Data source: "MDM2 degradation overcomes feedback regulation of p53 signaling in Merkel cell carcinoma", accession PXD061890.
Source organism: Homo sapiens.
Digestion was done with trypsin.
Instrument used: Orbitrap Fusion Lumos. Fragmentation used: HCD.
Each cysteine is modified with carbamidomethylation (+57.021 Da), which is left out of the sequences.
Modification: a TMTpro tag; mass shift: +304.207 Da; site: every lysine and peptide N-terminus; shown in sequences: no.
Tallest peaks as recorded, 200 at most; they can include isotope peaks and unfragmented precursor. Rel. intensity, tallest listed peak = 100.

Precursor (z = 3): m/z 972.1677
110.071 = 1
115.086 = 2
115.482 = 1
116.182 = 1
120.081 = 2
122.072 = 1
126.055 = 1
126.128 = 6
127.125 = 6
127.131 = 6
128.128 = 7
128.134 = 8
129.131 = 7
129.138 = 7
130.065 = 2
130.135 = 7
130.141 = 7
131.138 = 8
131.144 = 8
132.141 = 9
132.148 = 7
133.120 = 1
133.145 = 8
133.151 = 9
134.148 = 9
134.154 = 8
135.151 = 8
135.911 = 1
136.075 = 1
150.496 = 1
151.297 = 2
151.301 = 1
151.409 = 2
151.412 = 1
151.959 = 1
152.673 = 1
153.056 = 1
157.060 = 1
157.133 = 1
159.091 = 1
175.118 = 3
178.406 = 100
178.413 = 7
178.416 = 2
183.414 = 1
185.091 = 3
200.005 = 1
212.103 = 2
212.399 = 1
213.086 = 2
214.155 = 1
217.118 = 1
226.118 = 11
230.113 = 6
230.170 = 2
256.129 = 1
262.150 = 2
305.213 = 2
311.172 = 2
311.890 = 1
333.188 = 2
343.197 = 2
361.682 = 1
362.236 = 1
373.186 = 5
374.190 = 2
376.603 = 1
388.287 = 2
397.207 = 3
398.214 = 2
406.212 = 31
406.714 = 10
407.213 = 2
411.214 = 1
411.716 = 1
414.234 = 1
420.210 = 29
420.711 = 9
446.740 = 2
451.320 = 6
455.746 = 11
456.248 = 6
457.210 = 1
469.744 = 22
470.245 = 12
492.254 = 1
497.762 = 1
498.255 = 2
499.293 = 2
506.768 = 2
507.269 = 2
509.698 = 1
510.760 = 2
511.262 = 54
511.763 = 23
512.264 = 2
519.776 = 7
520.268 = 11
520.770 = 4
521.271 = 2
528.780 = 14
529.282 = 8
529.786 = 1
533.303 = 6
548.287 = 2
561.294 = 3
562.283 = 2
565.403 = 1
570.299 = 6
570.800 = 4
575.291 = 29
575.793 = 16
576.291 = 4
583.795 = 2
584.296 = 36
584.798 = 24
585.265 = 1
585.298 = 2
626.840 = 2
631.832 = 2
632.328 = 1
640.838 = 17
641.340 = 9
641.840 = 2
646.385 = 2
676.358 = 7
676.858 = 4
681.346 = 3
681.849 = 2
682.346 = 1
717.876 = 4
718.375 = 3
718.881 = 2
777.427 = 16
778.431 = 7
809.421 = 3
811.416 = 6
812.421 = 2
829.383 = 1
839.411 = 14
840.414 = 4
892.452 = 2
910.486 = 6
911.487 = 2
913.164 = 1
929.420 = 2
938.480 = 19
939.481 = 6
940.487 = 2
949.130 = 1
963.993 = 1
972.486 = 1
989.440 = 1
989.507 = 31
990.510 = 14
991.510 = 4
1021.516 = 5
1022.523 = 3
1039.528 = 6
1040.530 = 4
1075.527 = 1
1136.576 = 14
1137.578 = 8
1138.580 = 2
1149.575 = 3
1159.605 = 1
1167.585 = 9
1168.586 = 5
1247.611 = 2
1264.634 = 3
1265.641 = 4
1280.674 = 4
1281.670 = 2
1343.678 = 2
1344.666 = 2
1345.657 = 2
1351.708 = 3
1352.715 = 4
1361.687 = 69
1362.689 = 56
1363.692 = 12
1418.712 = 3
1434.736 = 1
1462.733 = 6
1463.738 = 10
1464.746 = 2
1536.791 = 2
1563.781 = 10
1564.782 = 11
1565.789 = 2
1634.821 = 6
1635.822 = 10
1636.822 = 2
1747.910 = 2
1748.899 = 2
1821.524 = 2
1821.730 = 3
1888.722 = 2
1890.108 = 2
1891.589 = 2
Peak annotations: 175.118 is y1; 262.150 is y2; 333.188 is y3; 533.303 is y5; 646.385 is y6; 777.427 is y7; 892.452 is y8; 989.507 is y9; 1136.576 is y10; 1264.634 is y11; 1361.687 is y12; 681.346 is y12++; 1462.733 is y13; 1563.781 is y14; 1634.821 is y15; 1747.910 is y16; 362.236 is b1; 499.293 is b2; 839.411 is b5; 420.210 is b5++; 938.480 is b6; 469.744 is b6++; 1039.528 is b7; 520.268 is b7++; 1167.585 is b8; 584.296 is b8++; 1280.674 is b9; 640.838 is b9++; 1351.708 is b10; 676.358 is b10++; 1247.611 is y11-NH3; 1343.678 is y12-H2O; 1344.666 is y12-NH3; 1021.516 is b7-H2O; 511.262 is b7-H2O++; 1149.575 is b8-H2O; 575.291 is b8-H2O++; 631.832 is b9-H2O++; 1434.736 is b11-H2O; 717.876 is b11-H2O++; 811.416 is a5; 910.486 is a6; 185.091 is internal PD-CO; 212.103 is internal TQ-H2O; 213.086 is internal PD; 226.118 is internal PQ; 230.113 is internal TQ; 343.197 is internal TQI; 373.186 is internal PQF; 414.234 is internal TQIA; 457.210 is internal PDMI; 570.299 is internal PDMIL; 585.265 is internal PQFPD; 110.071 is imm. H; 120.081 is imm. F; 159.091 is imm. W; 305.213 is cleaved tag; 126.128 is reporter ion; 127.125 is reporter ion; 127.131 is reporter ion; 128.128 is reporter ion; 128.134 is reporter ion; 129.131 is reporter ion; 129.138 is reporter ion; 130.135 is reporter ion; 130.141 is reporter ion; 131.138 is reporter ion; 131.144 is reporter ion; 132.141 is reporter ion; 132.148 is reporter ion; 133.145 is reporter ion; 133.151 is reporter ion; 134.148 is reporter ion; 134.154 is reporter ion; 135.151 is reporter ion; 374.190 is internal PQF 13C; 420.711 is b5++ 13C; 470.245 is b6++ 13C; 511.763 is b7-H2O++ 13C; 512.264 is b7-H2O++ 13C2; 520.770 is b7++ 13C; 521.271 is b7++ 13C2; 575.793 is b8-H2O++ 13C; 576.291 is b8-H2O++ 13C2; 584.798 is b8++ 13C; 585.298 is b8++ 13C2; 632.328 is b9-H2O++ 13C; 641.340 is b9++ 13C; 641.840 is b9++ 13C2; 676.858 is b10++ 13C; 681.849 is y12++ 13C; 682.346 is y12++ 13C2; 718.375 is b11-H2O++ 13C; 718.881 is b11-H2O++ 13C2; 778.431 is y7 13C; 812.421 is a5 13C; 840.414 is b5 13C; 911.487 is a6 13C; 939.481 is b6 13C; 940.487 is b6 13C2; 990.510 is y9 13C; 991.510 is y9 13C2; 1022.523 is b7-H2O 13C; 1040.530 is b7 13C; 1137.578 is y10 13C; 1138.580 is y10 13C2; 1168.586 is b8 13C; 1265.641 is y11 13C; 1281.670 is b9 13C; 1345.657 is y12-NH3 13C; 1352.715 is b10 13C; 1362.689 is y12 13C; 1363.692 is y12 13C2; 1463.738 is y13 13C; 1464.746 is y13 13C2; 1564.782 is y14 13C; 1565.789 is y14 13C2; 1635.822 is y15 13C; 1636.822 is y15 13C2
Sequence: GHN[-17.0265]GWVTQIATTPQFPDMILSASR (confidence 70%)
Neutral mass: 2913.481 Da